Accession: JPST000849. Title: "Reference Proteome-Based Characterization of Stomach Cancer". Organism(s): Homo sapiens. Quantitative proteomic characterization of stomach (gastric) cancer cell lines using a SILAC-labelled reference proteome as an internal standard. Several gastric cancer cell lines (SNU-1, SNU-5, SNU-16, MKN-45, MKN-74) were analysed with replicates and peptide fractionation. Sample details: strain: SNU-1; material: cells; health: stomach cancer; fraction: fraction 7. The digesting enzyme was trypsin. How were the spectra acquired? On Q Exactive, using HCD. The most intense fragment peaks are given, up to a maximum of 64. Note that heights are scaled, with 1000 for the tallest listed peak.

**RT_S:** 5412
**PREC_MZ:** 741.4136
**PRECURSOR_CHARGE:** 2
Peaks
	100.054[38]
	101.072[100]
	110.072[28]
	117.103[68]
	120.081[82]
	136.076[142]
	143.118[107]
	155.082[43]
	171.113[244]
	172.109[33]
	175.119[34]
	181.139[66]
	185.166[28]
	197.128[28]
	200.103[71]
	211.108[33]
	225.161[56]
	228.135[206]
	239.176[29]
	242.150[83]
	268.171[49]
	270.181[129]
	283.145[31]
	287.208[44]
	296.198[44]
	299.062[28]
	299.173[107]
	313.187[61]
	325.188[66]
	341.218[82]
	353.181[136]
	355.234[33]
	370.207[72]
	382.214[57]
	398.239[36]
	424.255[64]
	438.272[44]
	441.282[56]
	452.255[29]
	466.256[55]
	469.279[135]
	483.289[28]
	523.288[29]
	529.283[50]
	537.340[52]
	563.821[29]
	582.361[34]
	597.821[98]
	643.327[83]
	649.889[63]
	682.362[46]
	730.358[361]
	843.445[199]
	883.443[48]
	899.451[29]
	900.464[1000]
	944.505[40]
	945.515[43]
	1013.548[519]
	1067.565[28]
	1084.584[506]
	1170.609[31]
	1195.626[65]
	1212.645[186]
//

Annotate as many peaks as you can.
y8 900.464
y9 1013.548
y10 1084.584
y6 730.358
b2 171.113
int(VQ) 228.135
y7 843.445
y11 1212.645
b5 469.279
b3 270.181
a2 143.118
int(VQA) 299.173
Imm-Q 101.072
y11-H2O++ 597.821
int(ALG) 242.150
y5 643.327
Imm-F 120.081
int(LVQ) 341.218
int(QALG) 370.207
int(QA) 200.103
y1 181.139
y11-NH3 1195.626
int(QAL) 313.187
y3 382.214
a5 441.282
y4 529.283
y2 268.171
y8-NH3 883.443
b4 398.239
b6 582.361
int(QA-CO) 172.109
int(ALGL) 355.234
b5-NH3 452.255
y10-NH3 1067.565

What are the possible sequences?
GLVQALGLSNFNSR[Label:13C(6)]
Reliability: secure, 99%
Runners-up: none

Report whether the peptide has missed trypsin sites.
Missed cleavages: none.

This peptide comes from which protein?
Aldo-keto reductase family 1 member A1 (AKR1A1, P14550), residues 154 to 167.

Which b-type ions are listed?
b2, b3, b4, b5 and b6.